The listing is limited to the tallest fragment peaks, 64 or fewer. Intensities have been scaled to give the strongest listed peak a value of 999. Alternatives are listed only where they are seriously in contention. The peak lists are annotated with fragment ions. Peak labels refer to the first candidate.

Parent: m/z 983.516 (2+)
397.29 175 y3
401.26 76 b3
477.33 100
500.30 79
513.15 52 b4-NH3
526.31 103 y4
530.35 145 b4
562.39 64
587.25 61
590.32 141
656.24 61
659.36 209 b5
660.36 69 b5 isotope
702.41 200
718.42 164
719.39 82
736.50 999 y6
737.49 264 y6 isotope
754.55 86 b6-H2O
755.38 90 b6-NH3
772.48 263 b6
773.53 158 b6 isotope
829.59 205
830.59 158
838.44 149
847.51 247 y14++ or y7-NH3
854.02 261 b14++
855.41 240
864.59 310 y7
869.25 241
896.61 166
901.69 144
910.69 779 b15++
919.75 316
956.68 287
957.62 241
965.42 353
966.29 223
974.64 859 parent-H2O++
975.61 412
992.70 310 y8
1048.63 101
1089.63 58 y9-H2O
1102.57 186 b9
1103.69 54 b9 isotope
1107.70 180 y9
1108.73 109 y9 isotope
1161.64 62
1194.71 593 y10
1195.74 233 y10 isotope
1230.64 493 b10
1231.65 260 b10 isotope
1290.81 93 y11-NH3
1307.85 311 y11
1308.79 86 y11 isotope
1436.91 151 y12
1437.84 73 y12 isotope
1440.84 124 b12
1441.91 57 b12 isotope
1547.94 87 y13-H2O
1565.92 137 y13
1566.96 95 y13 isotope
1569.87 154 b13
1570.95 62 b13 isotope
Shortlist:
1) [Carbamidomethyl]-SQKEEISDQKPIEHIK	75%

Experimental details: The specimen is from Saccharomyces cerevisiae. The sample: material: Snf2-GFP affinity purification; extract: GFP nanobody pull-down, in-gel trypsin digest. The sample was digested using trypsin. Mass spectrometer: Orbitrap Fusion. Fragment tolerance: 0.5 m/z.